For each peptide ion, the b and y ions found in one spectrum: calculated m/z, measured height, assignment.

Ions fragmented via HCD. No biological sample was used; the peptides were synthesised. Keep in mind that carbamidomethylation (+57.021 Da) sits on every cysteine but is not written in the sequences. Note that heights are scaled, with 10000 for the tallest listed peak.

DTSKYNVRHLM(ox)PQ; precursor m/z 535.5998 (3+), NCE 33
1214.628 = 16 = b10,
1101.544 = 52 = b9,
964.485 = 93 = b8,
808.384 = 43 = b7,
797.409 = 37 = y6,
729.862 = 40 = b12++,
709.315 = 62 = b6,
694.859 = 255 = y11++,
681.335 = 2617 = b11++,
651.343 = 112 = y10++,
607.817 = 2118 = b10++,
595.272 = 96 = b5,
587.295 = 96 = y9++,
551.275 = 1600 = b9++,
505.764 = 12 = y8++,
504.249 = 18 = y4,
482.746 = 176 = b8++,
432.209 = 86 = b4,
391.165 = 304 = y3,
355.161 = 16 = b6++,
304.114 = 25 = b3,
244.129 = 10000 = y2,
217.082 = 538 = b2,
147.076 = 2186 = y1

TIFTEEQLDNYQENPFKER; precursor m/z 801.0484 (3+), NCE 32
1552.739 = 2365 = y12,
1439.655 = 2866 = y11,
1324.628 = 2186 = y10,
1210.585 = 1710 = y9,
1094.003 = 6118 = y17++,
1047.522 = 3181 = y8,
1020.469 = 5244 = y16++,
919.463 = 3115 = y7,
905.424 = 3916 = y14++,
840.902 = 3245 = y13++,
790.421 = 2871 = y6,
776.873 = 2455 = y12++,
720.331 = 2886 = y11++,
676.378 = 5107 = y5,
432.257 = 1560 = y3,
304.162 = 2128 = y2,
215.139 = 10000 = b2,
175.119 = 2424 = y1

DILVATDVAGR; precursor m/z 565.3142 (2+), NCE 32
901.510 = 2455 = y9,
788.426 = 5454 = y8,
728.383 = 24 = b7,
689.358 = 10000 = y7,
618.321 = 2961 = y6,
613.356 = 13 = b6,
517.273 = 945 = y5,
512.308 = 105 = b5,
451.259 = 42 = y9++,
441.271 = 585 = b4,
402.246 = 1833 = y4,
394.717 = 35 = y8++,
345.182 = 27 = y7++,
342.202 = 4231 = b3,
309.664 = 34 = y6++,
303.178 = 410 = y3,
232.140 = 305 = y2,
229.118 = 6924 = b2,
175.119 = 216 = y1

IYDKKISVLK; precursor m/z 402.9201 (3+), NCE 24
947.556 = 306 = b8,
815.571 = 126 = y7,
761.456 = 38 = b6,
687.476 = 526 = y6,
648.372 = 271 = b5,
559.381 = 555 = y5,
547.334 = 10000 = y9++,
530.824 = 99 = b9++,
520.277 = 45 = b4,
474.282 = 122 = b8++,
465.803 = 2947 = y8++,
446.297 = 738 = y4,
424.747 = 19 = b7++,
408.289 = 2277 = y7++,
392.182 = 437 = b3,
381.231 = 177 = b6++,
359.265 = 104 = y3,
344.242 = 93 = y6++,
324.689 = 96 = b5++,
280.194 = 115 = y5++,
277.155 = 363 = b2,
260.197 = 299 = y2,
147.113 = 558 = y1

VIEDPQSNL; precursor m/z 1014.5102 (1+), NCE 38
558.288 = 8516 = y5,
554.282 = 830 = b5,
461.235 = 1560 = y4,
457.229 = 3750 = b4,
342.202 = 1710 = b3,
333.177 = 1255 = y3,
246.145 = 1092 = y2,
213.160 = 10000 = b2

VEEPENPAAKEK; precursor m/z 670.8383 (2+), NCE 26
1241.601 = 240 = y11,
1194.564 = 440 = b11,
1112.558 = 2466 = y10,
1065.521 = 161 = b10,
983.516 = 10000 = y9,
937.426 = 302 = b9,
886.463 = 510 = y8,
866.389 = 188 = b8,
757.420 = 978 = y7,
698.299 = 514 = b6,
643.377 = 2305 = y6,
621.304 = 2316 = y11++,
597.786 = 88 = b11++,
584.256 = 231 = b5,
556.783 = 4946 = y10++,
546.325 = 83 = y5,
492.261 = 7480 = y9++,
475.287 = 394 = y4,
443.735 = 81 = y8++,
404.250 = 604 = y3,
358.161 = 3267 = b3,
276.155 = 470 = y2,
229.118 = 6406 = b2,
147.113 = 390 = y1

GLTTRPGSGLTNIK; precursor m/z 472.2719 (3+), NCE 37
886.499 = 2661 = y9,
827.437 = 1365 = b9,
789.446 = 623 = y8,
770.416 = 3882 = b8,
732.425 = 356 = y7,
645.393 = 737 = y6,
622.852 = 7070 = y12++,
588.372 = 390 = y5,
572.328 = 3896 = y11++,
521.804 = 649 = y10++,
475.287 = 2094 = y4,
443.753 = 1007 = y9++,
414.222 = 294 = b9++,
385.711 = 1067 = b8++,
374.240 = 1549 = y3,
272.160 = 604 = b3,
260.197 = 3669 = y2,
171.113 = 3804 = b2,
147.113 = 10000 = y1

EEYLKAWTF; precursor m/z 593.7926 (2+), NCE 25
1057.535 = 637 = y8,
1021.499 = 3076 = b8,
928.493 = 4719 = y7,
920.451 = 1647 = b7,
765.429 = 3296 = y6,
734.372 = 817 = b6,
652.345 = 4963 = y5,
464.750 = 743 = y7++,
422.156 = 1437 = b3,
267.134 = 6870 = y2,
259.092 = 2292 = b2,
166.086 = 10000 = y1

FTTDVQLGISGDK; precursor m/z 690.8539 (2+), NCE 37
1132.584 = 2886 = y11,
1031.537 = 2050 = y10,
916.510 = 2920 = y9,
817.441 = 3123 = y8,
689.383 = 5112 = y7,
576.299 = 8608 = y6,
519.277 = 3130 = y5,
465.198 = 1802 = b4,
406.193 = 7993 = y4,
319.161 = 2400 = y3,
262.140 = 1443 = y2,
249.123 = 4551 = b2,
147.113 = 10000 = y1

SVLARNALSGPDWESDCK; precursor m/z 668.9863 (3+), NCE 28
1293.542 = 373 = y11,
1181.627 = 677 = b12,
1180.458 = 4561 = y10,
1093.426 = 2437 = y9,
1036.404 = 3464 = y8,
969.548 = 4055 = b10,
959.460 = 244 = y17++,
939.351 = 2534 = y7,
912.526 = 3242 = b9,
909.926 = 10000 = y16++,
853.384 = 2744 = y15++,
825.494 = 3879 = b8,
824.324 = 4319 = y6,
817.865 = 1014 = y14++,
712.410 = 4915 = b7,
641.373 = 773 = b6,
638.245 = 3481 = y5,
590.732 = 851 = y10++,
547.216 = 2128 = y9++,
527.330 = 664 = b5,
518.706 = 6528 = y8++,
509.202 = 3835 = y4,
456.767 = 293 = b9++,
422.170 = 891 = y3,
356.709 = 1043 = b7++,
321.190 = 273 = b6++,
307.143 = 4871 = y2,
300.192 = 552 = b3,
187.108 = 3562 = b2,
147.113 = 1263 = y1

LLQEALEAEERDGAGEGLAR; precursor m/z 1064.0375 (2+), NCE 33
1952.956 = 919 = b19,
1711.813 = 1562 = b16,
1397.691 = 5400 = b12,
1330.635 = 352 = y13,
1282.664 = 670 = b11,
1130.555 = 753 = y11,
1001.512 = 577 = y10,
997.520 = 364 = b9,
950.953 = 867 = y18++,
886.924 = 468 = y17++,
868.477 = 523 = b8,
845.411 = 1195 = y9,
822.403 = 4475 = y16++,
797.440 = 619 = b7,
786.884 = 360 = y15++,
730.384 = 10000 = y8,
673.363 = 507 = y7,
668.398 = 445 = b6,
665.821 = 5049 = y13++,
602.326 = 876 = y6,
565.781 = 2269 = y11++,
555.314 = 1401 = b5,
545.304 = 348 = y5,
501.260 = 1335 = y10++,
484.277 = 1131 = b4,
416.262 = 4849 = y4,
359.240 = 277 = y3,
355.234 = 1287 = b3,
246.156 = 614 = y2,
227.175 = 875 = b2,
175.119 = 4065 = y1

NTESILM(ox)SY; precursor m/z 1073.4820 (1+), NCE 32
805.376 = 138 = b7,
658.341 = 1115 = b6,
642.317 = 173 = y5,
545.257 = 1439 = b5,
529.233 = 1437 = y4,
432.173 = 6714 = b4,
416.149 = 3857 = y3,
345.140 = 3110 = b3,
269.113 = 815 = y2,
216.098 = 10000 = b2,
182.081 = 223 = y1